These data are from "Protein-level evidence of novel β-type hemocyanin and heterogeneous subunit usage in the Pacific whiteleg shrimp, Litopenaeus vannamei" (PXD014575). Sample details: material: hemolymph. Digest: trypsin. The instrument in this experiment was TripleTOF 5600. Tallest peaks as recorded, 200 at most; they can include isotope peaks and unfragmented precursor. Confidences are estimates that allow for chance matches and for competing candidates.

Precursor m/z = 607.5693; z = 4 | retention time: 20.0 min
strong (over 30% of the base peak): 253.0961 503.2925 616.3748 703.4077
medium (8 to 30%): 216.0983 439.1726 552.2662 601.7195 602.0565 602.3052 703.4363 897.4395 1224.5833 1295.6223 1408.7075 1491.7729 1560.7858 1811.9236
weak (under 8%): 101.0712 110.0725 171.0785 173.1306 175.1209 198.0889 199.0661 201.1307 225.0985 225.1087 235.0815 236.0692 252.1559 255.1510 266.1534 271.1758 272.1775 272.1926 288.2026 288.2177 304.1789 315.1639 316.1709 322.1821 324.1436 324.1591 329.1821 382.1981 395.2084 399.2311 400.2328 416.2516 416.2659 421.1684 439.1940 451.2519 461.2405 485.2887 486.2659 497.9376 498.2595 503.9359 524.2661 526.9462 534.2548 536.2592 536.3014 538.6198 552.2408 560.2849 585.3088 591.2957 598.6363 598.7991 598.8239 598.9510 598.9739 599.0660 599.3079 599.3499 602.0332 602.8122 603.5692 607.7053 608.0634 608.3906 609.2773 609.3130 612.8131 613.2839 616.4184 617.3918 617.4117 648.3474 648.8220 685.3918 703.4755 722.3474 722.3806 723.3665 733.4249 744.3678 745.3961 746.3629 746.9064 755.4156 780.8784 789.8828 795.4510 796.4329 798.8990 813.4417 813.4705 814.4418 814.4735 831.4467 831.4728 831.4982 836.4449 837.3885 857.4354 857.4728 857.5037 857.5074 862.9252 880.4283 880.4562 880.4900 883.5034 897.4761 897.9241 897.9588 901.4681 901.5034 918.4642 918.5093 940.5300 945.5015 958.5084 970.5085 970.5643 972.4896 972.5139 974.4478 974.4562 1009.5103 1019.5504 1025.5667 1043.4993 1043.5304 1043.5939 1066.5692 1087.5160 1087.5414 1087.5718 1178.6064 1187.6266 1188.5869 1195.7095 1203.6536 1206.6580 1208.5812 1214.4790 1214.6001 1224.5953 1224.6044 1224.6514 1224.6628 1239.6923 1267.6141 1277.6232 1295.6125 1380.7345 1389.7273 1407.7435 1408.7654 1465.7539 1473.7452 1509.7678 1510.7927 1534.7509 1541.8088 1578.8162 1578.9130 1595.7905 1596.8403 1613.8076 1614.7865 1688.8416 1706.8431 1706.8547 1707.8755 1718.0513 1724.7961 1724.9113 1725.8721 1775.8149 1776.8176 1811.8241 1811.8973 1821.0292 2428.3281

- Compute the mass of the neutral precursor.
  Computed: 2426.248 Da. Method: (m/z − 1.00728) × 4.

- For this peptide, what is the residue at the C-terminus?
  Arginine [R].

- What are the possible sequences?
  DHWLGLDHIHALTSQSLSQIR (confident, 99%)

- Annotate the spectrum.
  101.0712 imm(Q) | 110.0725 imm(H) | 175.1209 y1 | 198.0889 internal SQ-H2O | 216.0983 internal SQ | 225.0985 a2 | 235.0815 b2-H2O | 252.1559 y4^2 | 253.0961 b2 | 271.1758 y2-NH3 | 288.2026 y2 | 324.1436 internal HW | 329.1821 internal QSL | 399.2311 y3-NH3 | 416.2659 y3 | 421.1684 b3-H2O | 439.1726 b3 | 485.2887 y4-H2O | 486.2659 y4-NH3 | 503.2925 y4 | 524.2661 a4 | 534.2548 b4-H2O | 552.2662 b4 | 599.3499 y5-NH3 | 609.2773 b5 | 616.3748 y5 | 685.3918 y6-H2O | 703.4077 y6 | 789.8828 b14-H2O^2 | 798.8990 b14^2 | 813.4705 y7-H2O | 814.4418 y7-NH3 | 831.4728 y7 | 837.3885 b7 | 862.9252 b15^2 | 897.4395 b16-H2O^2 | 897.9241 b16-NH3^2 | 901.4681 y8-NH3 | 918.5093 y8 | 974.4478 b8 | 1019.5504 y9 | 1087.5414 b9 | 1203.6536 y11 | 1224.5953 b10 | 1277.6232 b11-H2O | 1295.6223 b11 | 1408.7075 b12 | 1491.7729 b13-H2O | 1509.7678 b13 | 1688.8416 y15-NH3 | 1706.8431 b15-H2O | 1811.8973 b16

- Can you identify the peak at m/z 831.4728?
  The peak at m/z 831.4728 is y7: the last 7 residues (QSLSQIR), charge 1+.